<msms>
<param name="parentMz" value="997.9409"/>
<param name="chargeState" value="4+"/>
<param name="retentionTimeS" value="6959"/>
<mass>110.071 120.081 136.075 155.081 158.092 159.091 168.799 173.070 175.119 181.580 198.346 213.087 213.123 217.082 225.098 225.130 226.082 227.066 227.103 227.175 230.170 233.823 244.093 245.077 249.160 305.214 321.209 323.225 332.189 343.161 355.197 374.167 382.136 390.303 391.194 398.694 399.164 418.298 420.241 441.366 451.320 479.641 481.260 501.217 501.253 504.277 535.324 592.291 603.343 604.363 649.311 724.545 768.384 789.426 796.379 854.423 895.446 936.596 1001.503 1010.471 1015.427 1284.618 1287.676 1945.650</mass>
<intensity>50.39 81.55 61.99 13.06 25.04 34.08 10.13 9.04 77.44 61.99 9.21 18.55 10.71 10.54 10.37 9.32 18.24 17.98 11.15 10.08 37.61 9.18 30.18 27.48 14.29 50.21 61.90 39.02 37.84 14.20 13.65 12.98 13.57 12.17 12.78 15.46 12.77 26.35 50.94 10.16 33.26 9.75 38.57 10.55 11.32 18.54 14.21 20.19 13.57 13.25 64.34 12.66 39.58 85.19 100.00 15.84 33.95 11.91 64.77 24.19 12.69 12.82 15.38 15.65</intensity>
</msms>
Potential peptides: {"[TMTpro]-N[Deamidated]GDGFVDQDEYIADMFSHEDNGPEPDWVLSER": 0.90}
PTMs: a TMTpro tag on the N-terminus and deamidation on N1; Chemical formula: C167[13C]7H247N41[15N]2O63S; Matched intensity: 64%; Organism: Mus musculus; Stretches of unproven order: G2-D3, Q8-N21, G22-E24, P25-D26, S30-E31
Fragment ions: immonium H = 110.071, immonium F = 120.081, immonium Y = 136.075, int(GP) = 155.081, y1-NH3 = 158.092, immonium W = 159.091, y1 = 175.119, int(PD) = 213.087, int(SE) = 217.082, int(SH) = 225.098, int(DE-H2O) = 227.066, int(PE) = 227.103, int(DQ) = 244.093, int(DE) = 245.077, intact tag = 305.214, int(VDQ) = 343.161, y3-NH3 = 374.167, int(HED) = 382.136, y3 = 391.194, int(PDW) = 399.164, b1 = 420.241, y8 2+ = 501.253, y4 = 504.277, b3 = 592.291, y5 = 603.343, b4 = 649.311, a5 = 768.384, y6 = 789.426, b5 = 796.379, b6 = 895.446, y8 = 1001.503, b7 = 1010.471, y11 = 1284.618

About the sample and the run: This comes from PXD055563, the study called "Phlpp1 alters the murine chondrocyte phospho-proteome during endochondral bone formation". The biological source of the sample is Mus musculus. Sample conditions: material: chondrocytes; extract: total protein (unenriched); fraction: 07. Protease for the digest: trypsin. Spectra from Orbitrap Fusion Lumos.